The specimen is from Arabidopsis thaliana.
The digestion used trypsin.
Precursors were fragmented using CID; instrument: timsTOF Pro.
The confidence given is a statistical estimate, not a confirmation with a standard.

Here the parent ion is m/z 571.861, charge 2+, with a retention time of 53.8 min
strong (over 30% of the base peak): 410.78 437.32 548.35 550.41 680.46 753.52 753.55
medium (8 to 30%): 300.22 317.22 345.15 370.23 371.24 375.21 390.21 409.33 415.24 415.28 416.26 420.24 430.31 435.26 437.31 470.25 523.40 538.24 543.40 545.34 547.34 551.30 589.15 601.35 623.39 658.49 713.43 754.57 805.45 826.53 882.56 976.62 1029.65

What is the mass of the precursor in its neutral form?
Applying (m/z − 1.00728) × 2 yields 1141.707 Da.

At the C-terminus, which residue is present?
The residue is lysine (K).

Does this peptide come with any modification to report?
Nope.

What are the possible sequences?
IFEPILLLGK
Chance of being right: 0.99

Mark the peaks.
317.22	y3
430.31	y4
543.40	y5
753.52	y7
882.56	y8
1029.65	y9
390.21	b3
713.43	b6
826.53	b7

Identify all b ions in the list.
b3, b6 and b7.